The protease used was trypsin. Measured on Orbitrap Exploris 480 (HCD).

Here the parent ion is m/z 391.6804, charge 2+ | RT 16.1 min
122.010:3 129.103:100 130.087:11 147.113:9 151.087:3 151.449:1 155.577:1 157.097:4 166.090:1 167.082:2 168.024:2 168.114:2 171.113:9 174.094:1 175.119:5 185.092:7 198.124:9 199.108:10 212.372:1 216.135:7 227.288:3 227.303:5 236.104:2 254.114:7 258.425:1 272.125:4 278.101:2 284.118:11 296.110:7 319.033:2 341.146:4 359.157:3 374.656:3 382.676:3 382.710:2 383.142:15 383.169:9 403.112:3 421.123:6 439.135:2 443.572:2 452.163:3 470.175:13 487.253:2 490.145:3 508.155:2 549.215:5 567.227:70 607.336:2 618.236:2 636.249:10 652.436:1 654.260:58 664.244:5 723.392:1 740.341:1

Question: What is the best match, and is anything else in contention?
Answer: KSPSSC(mmts)K
Confidence: 0.99
Close rivals: -

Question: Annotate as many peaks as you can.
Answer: y(1)-H2O 129.103, y(1)-NH3 130.087, y(1) 147.113, int. SP-CO 157.097, int. SP-H2O 167.082, int. SP 185.092, b(2)-H2O 198.124, b(2)-NH3 199.108, b(2) 216.135, int. SPS-H2O 254.114, int. SPS 272.125, y(2)-H2O 278.101, y(5)++ 284.118, y(2) 296.110, int. SPSS 359.157, parent-H2O++ 382.676, y(3) 383.142, parent-NH3++ 383.169, int. PSSC(mmts) 421.123, y(4)-H2O 452.163, y(4) 470.175, b(5) 487.253, y(5)-H2O 549.215, y(5) 567.227, b(6)-H2O 618.236, b(6) 636.249, y(6) 654.260

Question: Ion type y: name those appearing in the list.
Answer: y1, y2, y3, y4, y5 and y6.

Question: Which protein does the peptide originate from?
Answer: BAG family molecular chaperone regulator 7 (BAG7, Q9LVA0), residues 69 to 75 (not unique: other genes encoding it, 3).

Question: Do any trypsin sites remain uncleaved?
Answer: Yes, 1; the enzyme did not cut after K1.

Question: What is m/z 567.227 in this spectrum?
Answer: m/z 567.227 = y(5); the last 5 residues (PSSCK), charge 1+.